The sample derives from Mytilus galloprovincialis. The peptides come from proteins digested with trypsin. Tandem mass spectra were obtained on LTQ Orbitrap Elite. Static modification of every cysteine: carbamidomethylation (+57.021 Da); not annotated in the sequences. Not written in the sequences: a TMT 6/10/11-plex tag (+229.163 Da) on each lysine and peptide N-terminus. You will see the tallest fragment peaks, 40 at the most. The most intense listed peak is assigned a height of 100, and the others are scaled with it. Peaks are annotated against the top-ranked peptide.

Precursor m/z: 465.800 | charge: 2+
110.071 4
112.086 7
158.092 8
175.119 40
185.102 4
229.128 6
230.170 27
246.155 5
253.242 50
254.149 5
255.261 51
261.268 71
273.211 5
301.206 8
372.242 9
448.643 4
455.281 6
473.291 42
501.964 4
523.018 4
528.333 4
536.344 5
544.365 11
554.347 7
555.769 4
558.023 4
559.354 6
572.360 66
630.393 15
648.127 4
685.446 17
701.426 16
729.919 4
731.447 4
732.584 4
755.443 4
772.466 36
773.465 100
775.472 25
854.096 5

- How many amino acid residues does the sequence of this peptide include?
  Residue count: 7.

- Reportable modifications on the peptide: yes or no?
  Modifications to report: none.

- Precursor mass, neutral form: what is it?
  929.585 Da, obtained as 2 × (m/z − 1.00728).

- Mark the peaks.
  [(175.119, "y1 +R"), (246.155, "y2 +A"), (559.354, "y5 +TVI"), (630.393, "y6 +A"), (301.206, "b1 +A"), (372.242, "b2 +A"), (473.291, "b3 +T"), (572.360, "b4 +V"), (685.446, "b5 +I"), (158.092, "y1-17"), (229.128, "y2-17"), (455.281, "b3-18"), (554.347, "b4-18"), (273.211, "a1"), (544.365, "a4"), (112.086, "R-17 immonium"), (230.170, "tag ion")]

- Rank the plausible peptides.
  AATVIAR
Match probability: 0.98
Other possibilities: none in contention

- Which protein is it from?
  cAMP-dependent protein kinase regulator (MGAL_10B005773, A0A8B6DWN7), residues 408 to 414.

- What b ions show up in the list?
  b1, b2, b3, b4 and b5.

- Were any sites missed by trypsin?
  No site was missed.

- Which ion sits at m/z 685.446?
  The identity of the m/z 685.446 peak is b5: the first 5 residues (AATVI), charge 1+.